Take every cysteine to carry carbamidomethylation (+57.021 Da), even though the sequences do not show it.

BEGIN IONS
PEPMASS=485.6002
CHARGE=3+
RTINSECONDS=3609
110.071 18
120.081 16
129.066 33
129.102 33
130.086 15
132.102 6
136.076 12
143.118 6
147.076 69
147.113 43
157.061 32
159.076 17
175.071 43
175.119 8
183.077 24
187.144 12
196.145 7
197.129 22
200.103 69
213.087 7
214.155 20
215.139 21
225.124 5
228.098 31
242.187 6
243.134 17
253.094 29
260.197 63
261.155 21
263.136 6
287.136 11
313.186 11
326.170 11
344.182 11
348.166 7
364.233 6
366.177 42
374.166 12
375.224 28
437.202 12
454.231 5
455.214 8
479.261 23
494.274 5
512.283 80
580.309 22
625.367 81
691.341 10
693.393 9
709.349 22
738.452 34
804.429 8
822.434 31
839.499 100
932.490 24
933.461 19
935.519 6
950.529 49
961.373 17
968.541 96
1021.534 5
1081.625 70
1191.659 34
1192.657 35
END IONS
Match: SSAQIETIIHDIK
Confidence in the match: confident, 99%
Modifications: none; Monoisotopic mass: 1453.7777 Da; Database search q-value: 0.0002; Precursor neutral mass: 1453.779 Da
Fragment assignments: imm(H) (110.07) | y1-H2O (129.10) | y1-NH3 (130.09) | a2 (147.08) | y1 (147.11) | b2-H2O (157.06) | SA internal (159.08) | b2 (175.07) | TI-CO internal (187.14) | TI-H2O internal (197.13) | AQ internal (200.10) | TI internal (215.14) | IE-H2O internal (225.12) | b3-H2O (228.10) | y2-H2O (242.19) | IE internal (243.13) | HD internal (253.09) | y2 (260.20) | SAQ internal (287.14) | y5++ (313.19) | IET-H2O internal (326.17) | IET internal (344.18) | IIH internal (364.23) | IHD internal (366.18) | b4 (374.17) | y3 (375.22) | IIHD internal (479.26) | y4-H2O (494.27) | y4 (512.28) | y5 (625.37) | y6 (738.45) | y7 (839.50) | y8-H2O (950.53) | y8 (968.54) | y9 (1081.63) | y10-NH3 (1192.66)

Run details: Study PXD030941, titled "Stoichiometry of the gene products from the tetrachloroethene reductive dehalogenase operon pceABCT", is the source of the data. Digestion enzyme: trypsin. Run on Orbitrap Exploris 480.